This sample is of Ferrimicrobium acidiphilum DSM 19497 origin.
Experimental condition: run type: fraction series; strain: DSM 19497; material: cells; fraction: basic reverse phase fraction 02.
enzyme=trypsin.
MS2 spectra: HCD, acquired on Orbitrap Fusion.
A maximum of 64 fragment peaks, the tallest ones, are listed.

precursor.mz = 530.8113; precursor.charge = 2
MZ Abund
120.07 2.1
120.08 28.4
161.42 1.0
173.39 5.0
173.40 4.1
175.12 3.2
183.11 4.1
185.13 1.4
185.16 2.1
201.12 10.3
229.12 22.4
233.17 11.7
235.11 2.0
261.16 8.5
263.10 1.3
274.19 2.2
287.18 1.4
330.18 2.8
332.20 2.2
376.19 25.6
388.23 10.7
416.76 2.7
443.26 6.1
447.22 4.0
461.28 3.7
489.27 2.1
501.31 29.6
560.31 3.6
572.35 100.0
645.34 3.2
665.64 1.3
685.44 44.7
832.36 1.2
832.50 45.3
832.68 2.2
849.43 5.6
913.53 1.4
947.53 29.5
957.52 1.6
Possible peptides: {"LDFLAINVR": "99%"}
Theoretical neutral mass: 1059.6077 Da
Error: +0.3 ppm
Intensity explained: 90%
Bonds covered: 8 of 8
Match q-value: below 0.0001
From protein: 50S ribosomal protein L25 (rplY, A0A0D8FUX0)
Position in protein: 89-97
Protein's organism: Ferrimicrobium acidiphilum
Neutral mass: 1059.608 Da
Residues the ladder does not order: none
What each peak is:
175.12 → y1 +R
274.19 → y2 +V
388.23 → y3 +N
501.31 → y4 +I
572.35 → y5 +A
685.44 → y6 +L
832.50 → y7 +F
416.76 → y7²⁺
947.53 → y8 +D
229.12 → b2 +LD
376.19 → b3 +F
489.27 → b4 +L
560.31 → b5 +A
201.12 → a2
461.28 → a4
185.13 → LA internal
233.17 → FL-CO internal
235.11 → DF-CO internal
261.16 → FL internal
263.10 → DF internal
332.20 → FLA internal
447.22 → DFLA internal
120.08 → imm. F